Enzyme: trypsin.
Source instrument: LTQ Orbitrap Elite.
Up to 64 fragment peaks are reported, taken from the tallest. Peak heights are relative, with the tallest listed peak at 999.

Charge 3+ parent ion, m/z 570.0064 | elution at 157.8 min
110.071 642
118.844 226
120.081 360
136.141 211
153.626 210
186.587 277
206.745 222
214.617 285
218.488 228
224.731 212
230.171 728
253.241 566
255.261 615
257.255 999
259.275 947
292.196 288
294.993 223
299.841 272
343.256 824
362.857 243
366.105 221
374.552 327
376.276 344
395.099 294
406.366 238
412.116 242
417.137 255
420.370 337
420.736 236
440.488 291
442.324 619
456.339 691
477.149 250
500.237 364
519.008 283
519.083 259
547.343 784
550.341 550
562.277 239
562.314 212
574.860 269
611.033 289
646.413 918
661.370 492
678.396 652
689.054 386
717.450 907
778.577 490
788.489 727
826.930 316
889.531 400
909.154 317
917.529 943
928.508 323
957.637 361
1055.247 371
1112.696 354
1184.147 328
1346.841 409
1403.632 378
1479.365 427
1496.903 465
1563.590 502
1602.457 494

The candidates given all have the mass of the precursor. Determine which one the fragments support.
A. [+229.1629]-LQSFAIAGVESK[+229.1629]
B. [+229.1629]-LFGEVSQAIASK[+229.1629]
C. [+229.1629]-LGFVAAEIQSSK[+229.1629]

Candidate C. Matches among the b and y ions: 3 for A, 3 for B and 9 for C.

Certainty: 0.99
Annotation:
376.276,y1
550.341,y3
678.396,y4
343.256,b1
547.343,b3
646.413,b4
717.450,b5
788.489,b6
917.529,b7
661.370,y4-NH3
889.531,a7
120.081,imm(F)
230.171,intact tag